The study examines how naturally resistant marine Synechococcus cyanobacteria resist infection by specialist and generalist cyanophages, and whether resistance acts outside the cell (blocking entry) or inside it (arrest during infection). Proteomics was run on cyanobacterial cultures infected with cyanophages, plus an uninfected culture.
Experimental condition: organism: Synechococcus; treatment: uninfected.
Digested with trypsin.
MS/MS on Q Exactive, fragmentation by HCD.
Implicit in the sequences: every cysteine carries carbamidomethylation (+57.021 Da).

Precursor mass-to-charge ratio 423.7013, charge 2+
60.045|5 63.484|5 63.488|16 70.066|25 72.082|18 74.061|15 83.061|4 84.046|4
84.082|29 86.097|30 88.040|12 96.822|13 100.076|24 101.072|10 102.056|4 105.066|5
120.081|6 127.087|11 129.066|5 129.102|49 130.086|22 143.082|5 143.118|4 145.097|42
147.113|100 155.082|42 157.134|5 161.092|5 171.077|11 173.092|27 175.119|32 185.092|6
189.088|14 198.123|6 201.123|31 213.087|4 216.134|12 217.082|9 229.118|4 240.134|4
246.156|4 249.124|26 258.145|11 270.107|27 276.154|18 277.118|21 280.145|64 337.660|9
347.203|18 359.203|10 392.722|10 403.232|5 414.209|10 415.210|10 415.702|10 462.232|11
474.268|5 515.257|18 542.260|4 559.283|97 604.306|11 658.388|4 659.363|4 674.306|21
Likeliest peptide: ATDPDTAR
Probability: 0.99
Mods: none
Molecular formula: C33H55N11O15
Calculated monoisotopic mass: 845.3879 Da
Precursor error: +0.2 ppm
Backbone bonds with an ion: 6 of 7
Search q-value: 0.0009
Neutral mass: 845.388 Da
Order not fixed by the main ion series: A1-T2
Matched peaks: y(1) 175.12; y(2) 246.16; y(3) 347.20; y(4) 462.23; y(5) 559.28; y(5)++ 280.15; y(6) 674.31; y(6)++ 337.66; b(2) 173.09; y(5)-NH3 542.26; b(2)-H2O 155.08; b(3)-H2O 270.11; a(2) 145.10; imm. P 70.07; imm. T 74.06; imm. D 88.04